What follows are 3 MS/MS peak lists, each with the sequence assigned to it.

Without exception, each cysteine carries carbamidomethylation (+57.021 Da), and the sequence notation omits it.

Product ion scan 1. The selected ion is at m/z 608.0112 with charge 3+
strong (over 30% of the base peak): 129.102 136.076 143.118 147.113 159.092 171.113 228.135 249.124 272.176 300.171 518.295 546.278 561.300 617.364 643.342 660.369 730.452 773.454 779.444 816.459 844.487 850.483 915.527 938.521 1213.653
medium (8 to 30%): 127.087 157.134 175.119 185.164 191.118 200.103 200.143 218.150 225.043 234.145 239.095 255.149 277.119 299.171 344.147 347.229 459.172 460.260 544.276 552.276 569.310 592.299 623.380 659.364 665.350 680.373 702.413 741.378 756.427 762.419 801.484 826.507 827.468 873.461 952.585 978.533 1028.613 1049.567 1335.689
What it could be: {"VAKVSFTGSTATGKQIAR": "90%"}
Identified fragments: 175.119 = y1; 773.454 = y7; 844.487 = y8; 762.419 = y15++; 171.113 = b2; 978.533 = b10; 1049.567 = b11; 1335.689 = b14; 756.427 = y7-NH3; 826.507 = y8-H2O; 827.468 = y8-NH3; 660.369 = y13-H2O++; 234.145 = b5-H2O++; 659.364 = b14-H2O++; 143.118 = a2

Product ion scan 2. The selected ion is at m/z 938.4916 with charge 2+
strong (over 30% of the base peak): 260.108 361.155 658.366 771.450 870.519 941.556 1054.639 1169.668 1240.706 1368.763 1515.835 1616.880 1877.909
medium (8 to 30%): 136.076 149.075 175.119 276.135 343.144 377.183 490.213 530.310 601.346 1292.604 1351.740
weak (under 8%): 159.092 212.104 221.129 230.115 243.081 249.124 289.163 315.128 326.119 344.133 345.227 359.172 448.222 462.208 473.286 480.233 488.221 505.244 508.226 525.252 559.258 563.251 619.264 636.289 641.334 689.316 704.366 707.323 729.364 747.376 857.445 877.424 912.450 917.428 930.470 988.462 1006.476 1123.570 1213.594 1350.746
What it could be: {"MQTFQADLAVIGAGGAGLR": "99%"}
Identified fragments: 175.119 = y1; 345.227 = y3; 473.286 = y5; 530.310 = y6; 601.346 = y7; 658.366 = y8; 771.450 = y9; 870.519 = y10; 941.556 = y11; 1054.639 = y12; 1169.668 = y13; 1240.706 = y14; 1368.763 = y15; 1515.835 = y16; 1616.880 = y17; 260.108 = b2; 361.155 = b3; 508.226 = b4; 636.289 = b5; 707.323 = b6; 1006.476 = b9; 641.334 = y8-NH3; 1350.746 = y15-H2O; 1351.740 = y15-NH3; 243.081 = b2-NH3; 343.144 = b3-H2O; 344.133 = b3-NH3; 490.213 = b4-H2O; 619.264 = b5-NH3; 689.316 = b6-H2O; 917.428 = b8-H2O; 988.462 = b9-H2O; 480.233 = a4; 212.104 = int QT-H2O; 221.129 = int TF-CO; 230.115 = int QT; 249.124 = int TF; 276.135 = int FQ; 315.128 = int QAD; 359.172 = int QTF-H2O; 377.183 = int QTF; 448.222 = int TFQA; 462.208 = int FQAD; 505.244 = int QTFQ

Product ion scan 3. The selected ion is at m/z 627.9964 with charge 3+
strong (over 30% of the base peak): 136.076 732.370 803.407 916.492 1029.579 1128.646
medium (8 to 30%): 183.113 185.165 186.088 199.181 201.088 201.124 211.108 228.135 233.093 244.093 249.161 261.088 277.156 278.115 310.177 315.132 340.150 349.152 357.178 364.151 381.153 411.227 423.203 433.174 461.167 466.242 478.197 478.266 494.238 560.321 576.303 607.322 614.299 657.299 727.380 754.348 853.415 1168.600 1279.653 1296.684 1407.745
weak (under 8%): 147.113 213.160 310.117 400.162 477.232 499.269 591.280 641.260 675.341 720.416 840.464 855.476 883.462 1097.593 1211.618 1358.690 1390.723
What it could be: {"YNAEYIVILAGDHIYK": "99%"}
Identified fragments: 147.113 = y1; 310.177 = y2; 560.321 = y4; 732.370 = y6; 803.407 = y7; 916.492 = y8; 1029.579 = y9; 1128.646 = y10; 278.115 = b2; 349.152 = b3; 478.197 = b4; 641.260 = b5; 754.348 = b6; 853.415 = b7; 261.088 = b2-NH3; 461.167 = b4-NH3; 185.165 = int IV-CO; 186.088 = int NA; 201.088 = int AE; 213.160 = int IV; 244.093 = int AGD; 249.161 = int YI-CO; 277.156 = int YI; 310.117 = int GDH; 315.132 = int NAE; 357.178 = int LAGD; 364.151 = int AEY; 381.153 = int AGDH; 423.203 = int GDHI; 477.232 = int AEYI; 136.076 = Imm-Y

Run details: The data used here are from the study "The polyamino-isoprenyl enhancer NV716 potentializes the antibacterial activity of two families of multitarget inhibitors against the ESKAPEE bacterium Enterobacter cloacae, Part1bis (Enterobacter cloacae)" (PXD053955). This sample is of Enterobacter cloacae origin. Protease: trypsin. The instrument in this experiment was Q Exactive Plus. Peaks come from MaxQuant's processed lists, in which most multiply charged fragments are given as 1+.